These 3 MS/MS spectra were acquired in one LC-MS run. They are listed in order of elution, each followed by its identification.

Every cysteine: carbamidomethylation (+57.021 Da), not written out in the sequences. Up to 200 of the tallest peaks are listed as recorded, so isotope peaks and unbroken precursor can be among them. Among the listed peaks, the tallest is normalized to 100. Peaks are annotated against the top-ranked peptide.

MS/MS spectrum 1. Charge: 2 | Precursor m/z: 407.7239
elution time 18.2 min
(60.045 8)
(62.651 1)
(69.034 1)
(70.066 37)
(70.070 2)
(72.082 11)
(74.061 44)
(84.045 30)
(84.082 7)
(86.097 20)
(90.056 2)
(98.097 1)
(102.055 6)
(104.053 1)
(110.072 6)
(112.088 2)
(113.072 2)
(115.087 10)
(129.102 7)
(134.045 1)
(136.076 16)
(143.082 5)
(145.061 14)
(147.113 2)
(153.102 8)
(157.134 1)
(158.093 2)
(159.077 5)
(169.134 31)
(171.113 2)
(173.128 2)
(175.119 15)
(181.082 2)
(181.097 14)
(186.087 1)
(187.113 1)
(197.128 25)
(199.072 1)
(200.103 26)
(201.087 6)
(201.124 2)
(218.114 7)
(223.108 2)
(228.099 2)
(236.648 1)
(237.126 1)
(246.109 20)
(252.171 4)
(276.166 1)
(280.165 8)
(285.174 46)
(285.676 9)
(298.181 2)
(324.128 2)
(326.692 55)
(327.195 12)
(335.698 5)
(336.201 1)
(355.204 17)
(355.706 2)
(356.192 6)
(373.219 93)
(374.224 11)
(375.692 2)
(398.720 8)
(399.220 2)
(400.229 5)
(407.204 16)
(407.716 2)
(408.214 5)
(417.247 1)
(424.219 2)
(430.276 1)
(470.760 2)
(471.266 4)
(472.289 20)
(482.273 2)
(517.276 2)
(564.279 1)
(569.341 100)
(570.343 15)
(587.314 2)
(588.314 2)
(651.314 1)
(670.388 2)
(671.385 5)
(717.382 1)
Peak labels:
  175.119 y1
  276.166 y2
  373.219 y3
  472.289 y4
  236.648 y4^2+
  569.341 y5
  285.174 y5^2+
  670.388 y6
  335.698 y6^2+
  145.061 b2
  246.109 b3
  158.093 y1-NH3
  356.192 y3-NH3
  326.692 y6-H2O^2+
  228.099 b3-H2O
  424.219 b5-H2O
  60.045 a1
  218.114 a3
  398.720 p-H2O^2+
  159.077 int GT
  169.134 int PV-CO
  197.128 int PV
  70.066 immonium P
  72.082 immonium V
  74.061 immonium T
  112.088 immonium R-NH3
  285.676 y5^2+ isotope
  327.195 y6-H2O^2+ isotope
  336.201 y6^2+ isotope
  374.224 y3 isotope
  399.220 p-H2O^2+ isotope
  570.343 y5 isotope
Peptide: SGTPVPTR
Estimated confidence: 99%
PTMs: none; Formula: C34H59N11O12; Matched intensity: 69%

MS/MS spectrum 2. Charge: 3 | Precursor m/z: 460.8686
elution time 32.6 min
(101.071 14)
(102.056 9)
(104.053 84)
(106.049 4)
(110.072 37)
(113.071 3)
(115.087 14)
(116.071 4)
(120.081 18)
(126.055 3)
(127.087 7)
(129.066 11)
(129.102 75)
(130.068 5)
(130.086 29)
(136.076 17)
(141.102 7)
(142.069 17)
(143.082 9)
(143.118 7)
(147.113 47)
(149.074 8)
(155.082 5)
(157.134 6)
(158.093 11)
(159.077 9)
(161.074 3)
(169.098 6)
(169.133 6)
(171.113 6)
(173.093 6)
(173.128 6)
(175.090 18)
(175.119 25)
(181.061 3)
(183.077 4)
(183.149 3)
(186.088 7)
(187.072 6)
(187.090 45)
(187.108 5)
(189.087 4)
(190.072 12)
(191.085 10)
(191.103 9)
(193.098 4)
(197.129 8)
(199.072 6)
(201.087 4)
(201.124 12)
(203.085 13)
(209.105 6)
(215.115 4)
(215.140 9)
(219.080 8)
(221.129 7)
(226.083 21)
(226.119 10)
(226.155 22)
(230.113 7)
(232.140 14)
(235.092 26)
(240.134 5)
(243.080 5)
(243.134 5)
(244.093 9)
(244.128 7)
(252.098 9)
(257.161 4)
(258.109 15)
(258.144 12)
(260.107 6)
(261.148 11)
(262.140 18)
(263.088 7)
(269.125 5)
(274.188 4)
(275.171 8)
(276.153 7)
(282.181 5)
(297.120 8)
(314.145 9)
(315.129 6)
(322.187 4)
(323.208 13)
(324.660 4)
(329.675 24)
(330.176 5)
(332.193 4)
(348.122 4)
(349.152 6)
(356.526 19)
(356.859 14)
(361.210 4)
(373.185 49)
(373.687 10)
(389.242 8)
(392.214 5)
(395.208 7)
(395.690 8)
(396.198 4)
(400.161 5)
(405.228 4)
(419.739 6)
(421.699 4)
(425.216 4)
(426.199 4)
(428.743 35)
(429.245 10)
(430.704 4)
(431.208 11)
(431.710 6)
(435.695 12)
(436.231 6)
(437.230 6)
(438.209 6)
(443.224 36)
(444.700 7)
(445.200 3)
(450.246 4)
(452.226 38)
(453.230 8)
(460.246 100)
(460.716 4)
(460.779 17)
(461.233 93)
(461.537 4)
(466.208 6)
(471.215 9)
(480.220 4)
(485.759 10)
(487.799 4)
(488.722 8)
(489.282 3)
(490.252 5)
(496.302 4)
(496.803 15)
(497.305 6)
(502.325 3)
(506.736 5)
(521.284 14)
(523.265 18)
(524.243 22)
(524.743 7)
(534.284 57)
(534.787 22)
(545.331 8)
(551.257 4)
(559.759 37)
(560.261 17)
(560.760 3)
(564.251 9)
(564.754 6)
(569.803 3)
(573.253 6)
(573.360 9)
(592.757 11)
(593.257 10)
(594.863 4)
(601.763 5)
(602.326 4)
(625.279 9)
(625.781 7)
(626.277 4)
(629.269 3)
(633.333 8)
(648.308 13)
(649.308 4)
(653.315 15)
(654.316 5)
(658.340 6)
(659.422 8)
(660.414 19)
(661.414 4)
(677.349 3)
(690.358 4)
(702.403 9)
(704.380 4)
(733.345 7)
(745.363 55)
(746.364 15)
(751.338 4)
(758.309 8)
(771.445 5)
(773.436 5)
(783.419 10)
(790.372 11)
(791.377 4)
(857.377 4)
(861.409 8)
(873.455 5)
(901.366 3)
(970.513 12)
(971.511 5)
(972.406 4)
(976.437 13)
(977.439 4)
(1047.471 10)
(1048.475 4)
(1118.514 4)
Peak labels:
  147.113 y1
  262.140 y2
  361.210 y3
  490.252 y4
  653.315 y5
  790.372 y6
  395.690 y6^2+
  861.409 y7
  431.208 y7^2+
  976.437 y8
  488.722 y8^2+
  1047.471 y9
  524.243 y9^2+
  1118.514 y10
  559.759 y10^2+
  625.279 y11^2+
  263.088 b2
  129.102 y1-H2O
  130.086 y1-NH3
  244.128 y2-H2O
  235.092 a2
  258.109 int AAD
  102.056 immonium E
  104.053 immonium M
  110.072 immonium H
  136.076 immonium Y
  431.710 y7^2+ isotope
  524.743 y9^2+ isotope
  560.261 y10^2+ isotope
  560.760 y10^2+ 2nd isotope
  625.781 y11^2+ isotope
  626.277 y11^2+ 2nd isotope
  654.316 y5 isotope
  791.377 y6 isotope
  977.439 y8 isotope
  1048.475 y9 isotope
Peptide: MMAADAHYEVDK
Estimated confidence: 99%
PTMs: none; Formula: C58H89N15O20S2; Matched intensity: 26%

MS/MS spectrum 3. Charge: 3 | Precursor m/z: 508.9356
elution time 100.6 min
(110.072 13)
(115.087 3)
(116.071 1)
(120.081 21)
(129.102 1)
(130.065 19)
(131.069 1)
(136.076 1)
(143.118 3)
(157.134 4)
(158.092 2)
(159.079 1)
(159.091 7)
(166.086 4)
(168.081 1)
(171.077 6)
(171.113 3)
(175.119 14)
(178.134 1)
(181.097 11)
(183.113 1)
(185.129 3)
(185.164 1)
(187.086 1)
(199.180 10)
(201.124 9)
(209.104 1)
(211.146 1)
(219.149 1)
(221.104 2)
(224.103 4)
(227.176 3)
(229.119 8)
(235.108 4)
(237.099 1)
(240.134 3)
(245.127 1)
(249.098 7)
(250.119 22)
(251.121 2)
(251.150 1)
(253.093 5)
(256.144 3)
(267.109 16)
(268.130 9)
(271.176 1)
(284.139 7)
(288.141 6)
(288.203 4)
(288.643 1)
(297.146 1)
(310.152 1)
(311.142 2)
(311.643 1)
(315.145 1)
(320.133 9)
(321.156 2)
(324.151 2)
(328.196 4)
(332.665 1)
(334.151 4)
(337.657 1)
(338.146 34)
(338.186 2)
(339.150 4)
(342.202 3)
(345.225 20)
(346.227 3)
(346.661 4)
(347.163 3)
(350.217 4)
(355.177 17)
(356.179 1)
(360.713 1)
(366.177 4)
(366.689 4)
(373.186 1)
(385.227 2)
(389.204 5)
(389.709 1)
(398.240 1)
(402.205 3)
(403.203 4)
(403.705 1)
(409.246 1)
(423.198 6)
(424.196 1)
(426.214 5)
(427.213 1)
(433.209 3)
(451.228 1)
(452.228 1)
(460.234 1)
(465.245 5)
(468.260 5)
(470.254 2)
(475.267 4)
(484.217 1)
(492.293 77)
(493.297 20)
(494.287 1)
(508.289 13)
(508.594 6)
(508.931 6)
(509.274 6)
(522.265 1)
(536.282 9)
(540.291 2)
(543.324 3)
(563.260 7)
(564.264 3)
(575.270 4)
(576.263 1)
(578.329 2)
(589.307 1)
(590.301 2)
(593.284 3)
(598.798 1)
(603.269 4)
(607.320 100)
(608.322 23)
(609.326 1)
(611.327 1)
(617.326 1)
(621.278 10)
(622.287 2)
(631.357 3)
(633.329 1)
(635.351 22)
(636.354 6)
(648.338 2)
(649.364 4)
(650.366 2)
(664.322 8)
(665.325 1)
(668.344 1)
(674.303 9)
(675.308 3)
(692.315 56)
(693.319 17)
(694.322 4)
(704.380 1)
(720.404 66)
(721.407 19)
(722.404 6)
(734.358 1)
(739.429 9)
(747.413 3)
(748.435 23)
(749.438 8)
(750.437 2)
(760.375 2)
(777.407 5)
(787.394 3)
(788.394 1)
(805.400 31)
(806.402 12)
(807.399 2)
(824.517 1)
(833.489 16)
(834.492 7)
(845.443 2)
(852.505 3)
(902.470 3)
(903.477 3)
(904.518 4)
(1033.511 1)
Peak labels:
  175.119 y1
  288.203 y2
  345.225 y3
  492.293 y4
  607.320 y5
  720.404 y6
  833.489 y7
  904.518 y8
  267.109 b2
  338.146 b3
  621.278 b5
  311.142 b5^2+
  692.315 b6
  346.661 b6^2+
  805.400 b7
  403.203 b7^2+
  1033.511 b9
  158.092 y1-NH3
  271.176 y2-NH3
  328.196 y3-NH3
  475.267 y4-NH3
  589.307 y5-H2O
  249.098 b2-H2O
  320.133 b3-H2O
  603.269 b5-H2O
  674.303 b6-H2O
  337.657 b6-H2O^2+
  787.394 b7-H2O
  310.152 a3
  593.284 a5
  664.322 a6
  777.407 a7
  143.118 int GL-CO
  157.134 int AL-CO
  171.113 int GL
  185.129 int AL
  199.180 int LL-CO
  201.124 int LD-CO
  209.104 int HA
  227.176 int LL
  229.119 int LD
  256.144 int PW-CO
  284.139 int PW
  342.202 int LLD
  355.177 int APW
  426.214 int APWA
  433.209 int LDFG
  468.260 int PWAL
  110.072 immonium H
  120.081 immonium F
  159.091 immonium W
  311.643 b5^2+ isotope
  339.150 b3 isotope
  346.227 y3 isotope
  347.163 b6^2+ isotope
  356.179 int APW isotope
  403.705 b7^2+ isotope
  427.213 int APWA isotope
  493.297 y4 isotope
  608.322 y5 isotope
  609.326 y5 2nd isotope
  622.287 b5 isotope
  665.325 a6 isotope
  675.308 b6-H2O isotope
  693.319 b6 isotope
  694.322 b6 2nd isotope
  721.407 y6 isotope
  722.404 y6 2nd isotope
  788.394 b7-H2O isotope
  806.402 b7 isotope
  807.399 b7 2nd isotope
  834.492 y7 isotope
Peptide: EHAPWALLDFGLR
Estimated confidence: 99%
PTMs: none; Formula: C72H105N19O18; Matched intensity: 69%

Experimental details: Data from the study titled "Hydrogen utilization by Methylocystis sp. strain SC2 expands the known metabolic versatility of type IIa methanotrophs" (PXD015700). Sample: Methylocystis hydrogenophila. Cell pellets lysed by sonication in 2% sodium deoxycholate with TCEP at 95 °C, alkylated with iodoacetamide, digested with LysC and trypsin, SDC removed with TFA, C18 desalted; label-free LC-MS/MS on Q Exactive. Recorded for this sample: strain: SC2; material: cells. The proteins underwent trypsin digestion. Acquired on Q Exactive.